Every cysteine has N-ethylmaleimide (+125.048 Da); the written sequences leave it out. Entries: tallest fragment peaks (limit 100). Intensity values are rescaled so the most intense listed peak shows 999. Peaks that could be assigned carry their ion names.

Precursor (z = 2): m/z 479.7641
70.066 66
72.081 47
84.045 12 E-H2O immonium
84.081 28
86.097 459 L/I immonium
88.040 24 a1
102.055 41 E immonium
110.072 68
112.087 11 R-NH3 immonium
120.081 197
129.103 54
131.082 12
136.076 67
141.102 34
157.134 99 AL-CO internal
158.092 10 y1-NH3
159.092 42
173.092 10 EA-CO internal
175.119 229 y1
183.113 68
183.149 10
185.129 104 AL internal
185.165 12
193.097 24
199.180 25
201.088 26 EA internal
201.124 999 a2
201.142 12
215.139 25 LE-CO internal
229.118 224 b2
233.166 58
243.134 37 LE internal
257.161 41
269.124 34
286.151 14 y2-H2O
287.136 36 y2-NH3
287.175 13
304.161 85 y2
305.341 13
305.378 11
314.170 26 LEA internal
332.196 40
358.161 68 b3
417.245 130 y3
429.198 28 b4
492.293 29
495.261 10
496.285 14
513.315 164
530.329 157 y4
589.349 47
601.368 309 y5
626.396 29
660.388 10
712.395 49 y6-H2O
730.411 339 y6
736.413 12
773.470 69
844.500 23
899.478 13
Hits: {"DLEALIQ[Deamidated]R": "high, 99%"}
Monoisotopic mass: 957.5131 Da | Precursor error: +0.6 ppm | Share of listed intensity explained: 72% | Bond coverage: 6 of 7 | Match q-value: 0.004 | Measured neutral mass: 957.514 Da | Stretches of unproven order: D1-L2

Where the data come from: Cells homogenized; lipid droplets isolated by ultracentrifugation (floating fat pad), ethanol-precipitated, in-gel trypsin digestion, C18 StageTip cleanup; nanoLC C18 94 min gradient, Q Exactive HF, positive nESI, data-dependent top10 HCD. Conditions of this sample: organism: Mesotaenium endlicherianum; medium: Woods Hole medium; time: 23 days growth; setting: 22 °C, 70-80 µmol photons m-2 s-1. Digestion was done with trypsin. MS2 spectra: HCD, acquired on Q Exactive HF.